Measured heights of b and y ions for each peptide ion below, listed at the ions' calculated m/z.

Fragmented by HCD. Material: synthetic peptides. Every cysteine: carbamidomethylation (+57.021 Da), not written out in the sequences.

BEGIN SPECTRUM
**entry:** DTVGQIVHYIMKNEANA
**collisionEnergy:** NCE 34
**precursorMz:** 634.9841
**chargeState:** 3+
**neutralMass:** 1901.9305
   mass/charge     norm. int.     annotation
       204.098           0.19           y(2)
       217.082           1.00           b(2)
       275.135           0.05           y(3)
       316.150           0.06           b(3)
       373.172           0.04           b(4)
       518.221           0.02           y(5)
       595.785           0.25        y(10)²⁺
       629.318           0.07        b(11)²⁺
       645.319           0.11        y(11)²⁺
       646.315           0.20           y(6)
       693.366           0.18        b(12)²⁺
       701.861           0.08        y(12)²⁺
       713.383           0.07           b(7)
       750.387           0.16        b(13)²⁺
       765.890           0.07        y(13)²⁺
       777.356           0.25           y(7)
       794.401           0.83        y(14)²⁺
       843.935           0.38        y(15)²⁺
       850.427           0.08        b(15)²⁺
       850.442           0.08           b(8)
       890.440           0.16           y(8)
      1013.505           0.04           b(9)
      1053.503           0.15           y(9)
      1190.562           0.12          y(10)
END SPECTRUM

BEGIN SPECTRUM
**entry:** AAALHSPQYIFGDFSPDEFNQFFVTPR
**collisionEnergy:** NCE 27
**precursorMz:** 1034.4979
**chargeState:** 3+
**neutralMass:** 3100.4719
   mass/charge     norm. int.     annotation
       272.172           0.55           y(2)
       373.219           1.00           y(3)
       464.262           0.21           b(5)
       470.238           0.23         b(9)²⁺
       472.288           0.25           y(4)
       551.294           0.24           b(6)
       619.356           0.37           y(5)
       748.862           0.49        y(12)²⁺
       766.425           0.26           y(6)
       894.483           0.21           y(7)
       939.468           0.48           b(9)
      1008.526           0.42           y(8)
      1052.552           0.58          b(10)
      1155.595           0.27           y(9)
      1199.621           0.33          b(11)
      1371.669           0.21          b(13)
      1496.717           0.80          y(12)
      1518.738           0.22          b(14)
      1583.749           0.18          y(13)
END SPECTRUM

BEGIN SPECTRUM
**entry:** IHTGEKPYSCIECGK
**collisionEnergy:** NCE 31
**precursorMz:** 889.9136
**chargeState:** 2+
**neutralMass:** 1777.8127
   mass/charge     norm. int.     annotation
       147.113           0.08           y(1)
       204.134           0.18           y(2)
       251.150           1.00           b(2)
       352.198           0.29           b(3)
       364.165           0.52           y(3)
       409.219           0.03           b(4)
       493.208           0.24           y(4)
       538.262           0.25           b(5)
       587.271           0.05        b(10)²⁺
       606.292           0.07           y(5)
       666.357           0.24           b(6)
       708.335           0.03        b(12)²⁺
       764.842           0.30        y(13)²⁺
       766.322           0.08           y(6)
       788.350           0.05        b(13)²⁺
       816.861           0.04        b(14)²⁺
       833.372           0.41        y(14)²⁺
       853.354           0.18           y(7)
       926.473           0.03           b(8)
      1016.418           0.06           y(8)
      1113.470           0.90           y(9)
      1173.536           0.03          b(10)
      1241.565           0.18          y(10)
      1286.620           0.08          b(11)
      1370.608           0.05          y(11)
      1415.662           0.13          b(12)
      1427.629           0.22          y(12)
      1528.677           0.41          y(13)
      1575.693           0.04          b(13)
END SPECTRUM

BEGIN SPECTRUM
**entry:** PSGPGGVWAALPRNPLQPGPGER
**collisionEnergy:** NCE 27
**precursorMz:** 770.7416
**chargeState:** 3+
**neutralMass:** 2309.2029
   mass/charge     norm. int.     annotation
       175.119           0.06           y(1)
       185.092           0.25           b(2)
       242.114           0.19           b(3)
       306.659           0.02         y(6)²⁺
       396.188           0.02           b(5)
       453.209           0.07           b(6)
       552.278           0.25           b(7)
       612.310           0.15           y(6)
       659.355           0.33        y(12)²⁺
       680.860           0.04        b(14)²⁺
       715.897           0.23        y(13)²⁺
       740.369           0.09           y(7)
       751.415           0.35        y(14)²⁺
       786.934           0.47        y(15)²⁺
       809.394           0.05           b(9)
       849.957           0.06        b(17)²⁺
       879.974           1.00        y(16)²⁺
       929.508           0.19        y(17)²⁺
       950.505           0.05           y(9)
       958.018           0.22        y(18)²⁺
       986.529           0.17        y(19)²⁺
       993.515           0.06          b(11)
      1035.056           0.39        y(20)²⁺
      1063.566           0.51        y(21)²⁺
      1064.548           0.37          y(10)
      1107.082           0.54        y(22)²⁺
END SPECTRUM

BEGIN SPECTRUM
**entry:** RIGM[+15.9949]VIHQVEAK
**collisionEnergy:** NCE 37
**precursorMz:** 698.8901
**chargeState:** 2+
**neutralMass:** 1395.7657
   mass/charge     norm. int.     annotation
       147.113           0.32           y(1)
       218.150           0.25           y(2)
       347.193           0.20           y(3)
       356.193           0.14         y(6)²⁺
       412.234           0.36         b(7)²⁺
       412.735           0.08         y(7)²⁺
       446.261           0.15           y(4)
       462.269           0.11         y(8)²⁺
       476.263           1.00         b(8)²⁺
       525.797           0.20         b(9)²⁺
       573.318           0.11           b(5)
       574.320           0.12           y(5)
       590.319           0.19        b(10)²⁺
       686.402           0.34           b(6)
       823.461           0.28           b(7)
       824.462           0.21           y(7)
END SPECTRUM

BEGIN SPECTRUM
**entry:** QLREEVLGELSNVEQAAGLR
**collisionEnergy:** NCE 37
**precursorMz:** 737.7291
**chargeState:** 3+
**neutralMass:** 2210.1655
   mass/charge     norm. int.     annotation
       175.119           0.24           y(1)
       242.150           0.03           b(2)
       288.203           0.04           y(2)
       328.672           0.02         b(5)²⁺
       345.224           0.24           y(3)
       378.206           0.04         b(6)²⁺
       398.251           0.04           b(3)
       416.262           0.24           y(4)
       434.748           0.03         b(7)²⁺
       463.259           0.07         b(8)²⁺
       487.299           0.31           y(5)
       527.294           0.02           b(4)
       527.780           0.12         b(9)²⁺
       584.322           0.03        b(10)²⁺
       615.357           0.52           y(6)
       627.838           0.03        b(11)²⁺
       656.336           0.32           b(5)
       734.394           0.02        b(13)²⁺
       744.400           1.00           y(7)
       755.405           0.49           b(6)
       843.468           0.33           y(8)
       868.489           0.33           b(7)
       925.510           0.31           b(8)
       957.511           0.31           y(9)
       985.519           0.01        y(18)²⁺
      1044.543           0.47          y(10)
      1054.553           0.74           b(9)
      1157.627           0.08          y(11)
      1167.637           0.06          b(10)
      1254.669           0.04          b(11)
      1286.670           0.01          y(12)
      1343.691           0.04          y(13)
      1368.712           0.05          b(12)
      1467.780           0.01          b(13)
      1596.823           0.01          b(14)
END SPECTRUM

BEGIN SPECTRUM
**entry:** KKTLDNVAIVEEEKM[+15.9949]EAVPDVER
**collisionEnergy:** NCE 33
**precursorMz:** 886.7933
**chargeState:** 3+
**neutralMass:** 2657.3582
   mass/charge     norm. int.     annotation
       129.102           0.71         b(2)²⁺
       175.119           0.25           y(1)
       257.197           0.20           b(2)
       304.162           0.04           y(2)
       358.245           0.06           b(3)
       400.237           0.02         b(7)²⁺
       403.230           0.43           y(3)
       435.756           0.03         b(8)²⁺
       471.329           0.04           b(4)
       492.298           0.03         b(9)²⁺
       518.257           0.03           y(4)
       541.832           0.03        b(10)²⁺
       586.356           0.09           b(5)
       595.298           0.09        y(10)²⁺
       615.310           1.00           y(5)
       659.819           0.04        y(11)²⁺
       670.875           0.02        b(12)²⁺
       700.399           0.03           b(6)
       714.378           0.26           y(6)
       724.340           0.03        y(12)²⁺
       735.396           0.02        b(13)²⁺
       785.415           0.35           y(7)
       788.862           0.03        y(13)²⁺
       799.467           0.13           b(7)
       838.396           0.06        y(14)²⁺
       870.504           0.15           b(8)
       914.458           0.30           y(8)
       930.456           0.05        y(16)²⁺
       983.588           0.17           b(9)
      1022.535           0.03        b(18)²⁺
      1061.493           0.20           y(9)
      1082.657           0.08          b(10)
      1094.526           0.03        y(19)²⁺
      1151.068           0.03        y(20)²⁺
      1189.588           0.04          y(10)
      1201.591           0.04        y(21)²⁺
      1211.699           0.03          b(11)
      1340.742           0.03          b(12)
END SPECTRUM

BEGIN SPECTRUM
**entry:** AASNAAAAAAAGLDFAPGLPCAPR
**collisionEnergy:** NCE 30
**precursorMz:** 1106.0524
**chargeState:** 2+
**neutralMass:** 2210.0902
   mass/charge     norm. int.     annotation
       175.119           0.06           y(1)
       272.172           0.12           y(2)
       343.209           0.06           y(3)
       344.156           0.08           b(4)
       415.194           0.18           b(5)
       486.231           0.15           b(6)
       557.268           0.18           b(7)
       600.292           0.78           y(5)
       628.305           0.24           b(8)
       699.342           0.21           b(9)
       713.376           0.05           y(6)
       770.379           0.21          b(10)
       841.416           0.07          b(11)
       867.451           1.00           y(8)
       898.438           0.06          b(12)
       938.488           0.23           y(9)
      1085.556           0.31          y(10)
      1200.583           0.26          y(11)
      1313.667           0.10          y(12)
      1370.688           0.47          y(13)
      1441.707           0.32          b(17)
      1441.726           0.32          y(14)
      1512.763           0.25          y(15)
      1583.800           0.22          y(16)
      1654.837           0.17          y(17)
      1725.874           0.03          y(18)
END SPECTRUM